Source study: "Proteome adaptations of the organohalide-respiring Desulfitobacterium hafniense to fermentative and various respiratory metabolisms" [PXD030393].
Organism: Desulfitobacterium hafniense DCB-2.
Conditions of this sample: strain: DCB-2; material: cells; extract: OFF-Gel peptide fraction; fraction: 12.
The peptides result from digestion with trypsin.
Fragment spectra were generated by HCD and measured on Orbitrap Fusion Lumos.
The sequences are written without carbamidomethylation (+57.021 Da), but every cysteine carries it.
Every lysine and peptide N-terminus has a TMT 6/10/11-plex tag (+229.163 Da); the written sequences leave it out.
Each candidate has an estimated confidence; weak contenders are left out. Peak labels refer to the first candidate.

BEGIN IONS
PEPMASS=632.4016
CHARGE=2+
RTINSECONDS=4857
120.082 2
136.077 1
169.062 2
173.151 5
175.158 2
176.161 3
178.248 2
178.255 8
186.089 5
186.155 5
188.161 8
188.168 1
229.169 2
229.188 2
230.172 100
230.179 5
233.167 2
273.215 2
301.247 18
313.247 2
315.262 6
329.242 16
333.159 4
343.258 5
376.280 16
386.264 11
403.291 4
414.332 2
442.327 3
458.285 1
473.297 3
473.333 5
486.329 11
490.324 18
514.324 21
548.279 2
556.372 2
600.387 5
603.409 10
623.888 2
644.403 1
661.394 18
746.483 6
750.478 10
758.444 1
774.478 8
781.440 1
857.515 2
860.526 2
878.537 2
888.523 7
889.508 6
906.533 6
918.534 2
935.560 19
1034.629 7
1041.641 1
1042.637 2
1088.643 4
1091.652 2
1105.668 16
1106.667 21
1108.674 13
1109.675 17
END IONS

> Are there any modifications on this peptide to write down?
No modifications to list.

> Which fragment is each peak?
376.280	y_1
490.324	y_2
603.409	y_3
750.478	y_4
878.537	y_5
935.560	y_6
329.242	b_1
386.264	b_2
514.324	b_3
661.394	b_4
774.478	b_5
888.523	b_6
473.297	y_2-NH3
918.534	y_6-NH3
301.247	a_1
486.329	a_3
746.483	a_5
860.526	a_6
623.888	p-NH3 2+
333.159	internal-GQF
120.082	immonium F
230.172	tag ion

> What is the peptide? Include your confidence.
VGQFINK
P(correct): 99%
Next best: -

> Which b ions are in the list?
b1, b2, b3, b4, b5 and b6.

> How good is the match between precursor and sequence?
Using the theoretical m/z of 632.3949, one obtains an error of +10.6 ppm.